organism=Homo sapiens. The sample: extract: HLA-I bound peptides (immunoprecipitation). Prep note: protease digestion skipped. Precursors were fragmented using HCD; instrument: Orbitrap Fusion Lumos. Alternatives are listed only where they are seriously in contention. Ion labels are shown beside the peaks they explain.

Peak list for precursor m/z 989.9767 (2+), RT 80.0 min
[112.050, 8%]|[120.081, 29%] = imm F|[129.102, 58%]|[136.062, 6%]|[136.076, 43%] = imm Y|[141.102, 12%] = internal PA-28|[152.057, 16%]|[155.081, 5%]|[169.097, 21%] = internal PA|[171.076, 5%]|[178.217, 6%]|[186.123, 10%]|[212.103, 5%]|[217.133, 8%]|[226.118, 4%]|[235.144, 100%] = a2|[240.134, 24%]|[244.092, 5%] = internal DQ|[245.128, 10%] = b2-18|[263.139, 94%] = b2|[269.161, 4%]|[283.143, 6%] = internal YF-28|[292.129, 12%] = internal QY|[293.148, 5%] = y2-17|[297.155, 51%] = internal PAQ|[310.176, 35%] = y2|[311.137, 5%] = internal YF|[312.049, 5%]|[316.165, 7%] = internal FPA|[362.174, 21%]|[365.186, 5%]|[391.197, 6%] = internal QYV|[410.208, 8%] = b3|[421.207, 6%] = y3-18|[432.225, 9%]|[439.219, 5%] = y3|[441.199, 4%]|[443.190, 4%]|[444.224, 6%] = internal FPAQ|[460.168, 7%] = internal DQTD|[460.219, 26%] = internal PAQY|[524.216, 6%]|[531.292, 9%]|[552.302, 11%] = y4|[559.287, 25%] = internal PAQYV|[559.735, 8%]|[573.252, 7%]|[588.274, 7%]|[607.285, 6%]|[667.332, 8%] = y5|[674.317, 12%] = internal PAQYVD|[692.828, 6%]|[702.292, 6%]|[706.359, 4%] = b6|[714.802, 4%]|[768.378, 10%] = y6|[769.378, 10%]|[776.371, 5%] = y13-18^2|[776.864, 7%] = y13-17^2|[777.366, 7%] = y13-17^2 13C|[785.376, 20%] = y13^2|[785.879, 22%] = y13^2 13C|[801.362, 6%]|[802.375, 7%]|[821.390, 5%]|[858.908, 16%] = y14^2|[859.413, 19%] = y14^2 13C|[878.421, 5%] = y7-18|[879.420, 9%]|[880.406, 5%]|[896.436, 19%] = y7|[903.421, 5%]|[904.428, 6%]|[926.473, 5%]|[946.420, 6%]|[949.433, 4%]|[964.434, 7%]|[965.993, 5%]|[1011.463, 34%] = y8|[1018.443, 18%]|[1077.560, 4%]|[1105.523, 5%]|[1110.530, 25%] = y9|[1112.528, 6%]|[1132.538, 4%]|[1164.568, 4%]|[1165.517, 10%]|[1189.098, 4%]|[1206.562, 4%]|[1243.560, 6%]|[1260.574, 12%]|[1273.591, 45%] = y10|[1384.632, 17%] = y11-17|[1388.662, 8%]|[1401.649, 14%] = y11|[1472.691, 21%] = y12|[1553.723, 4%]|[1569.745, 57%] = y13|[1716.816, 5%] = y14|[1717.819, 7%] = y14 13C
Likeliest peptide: VYFPAQYVDQTDLEKY
Confidence: 0.99
PTMs: none
Molecular formula: C93H131N19O29
Calculated monoisotopic mass: 1977.9360 Da
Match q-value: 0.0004
Species: Homo sapiens
Measured neutral mass: 1977.939 Da
Residues the ladder does not order: V1-Y2, K15-Y16